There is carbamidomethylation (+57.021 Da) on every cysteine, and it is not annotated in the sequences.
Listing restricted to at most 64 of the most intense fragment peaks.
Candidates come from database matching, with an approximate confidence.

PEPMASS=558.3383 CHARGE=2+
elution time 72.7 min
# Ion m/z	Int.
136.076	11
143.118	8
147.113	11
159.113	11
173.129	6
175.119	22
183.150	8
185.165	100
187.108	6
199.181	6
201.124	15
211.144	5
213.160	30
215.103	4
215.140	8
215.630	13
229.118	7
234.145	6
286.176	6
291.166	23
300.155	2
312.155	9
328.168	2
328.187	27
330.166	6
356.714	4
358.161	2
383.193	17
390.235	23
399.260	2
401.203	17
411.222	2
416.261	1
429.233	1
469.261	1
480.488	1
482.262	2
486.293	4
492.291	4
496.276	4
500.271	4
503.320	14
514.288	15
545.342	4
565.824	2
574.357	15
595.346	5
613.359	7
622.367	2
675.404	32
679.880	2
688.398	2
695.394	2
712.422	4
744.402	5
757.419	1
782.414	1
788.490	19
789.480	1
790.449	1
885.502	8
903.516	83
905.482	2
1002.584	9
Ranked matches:
* LVDLTALVGSK - 0.99
Modifications: none
Molecular formula: C50H90N12O16
Calculated mass: 1114.6598 Da
Precursor error: +2.0 ppm
Intensity explained: 73%
Residues the ladder does not order: none
Matched peaks: y1 (147.113) | a2 (185.165) | int. VD-CO (187.108) | int. DL-CO (201.124) | b2 (213.160) | int. VD (215.103) | int. LT (215.140) | int. DL (229.118) | y2 (234.145) | int. LTA (286.176) | y3 (291.166) | int. DLT-H2O (312.155) | b3 (328.187) | int. DLT (330.166) | y4 (390.235) | int. LTAL (399.260) | int. DLTA (401.203) | int. VDLT (429.233) | y5-NH3 (486.293) | y5 (503.320) | y6 (574.357) | b6-H2O (595.346) | b6 (613.359) | y7 (675.404) | y8 (788.490) | y9-H2O (885.502) | y9 (903.516) | y10 (1002.584)

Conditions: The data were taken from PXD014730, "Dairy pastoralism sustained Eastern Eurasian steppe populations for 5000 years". Sample conditions: organism: Homo sapiens (ancient); material: dental calculus; extract: demineralized, SP3 protein extraction. The digesting enzyme was trypsin. For these measurements the instrument was Q Exactive.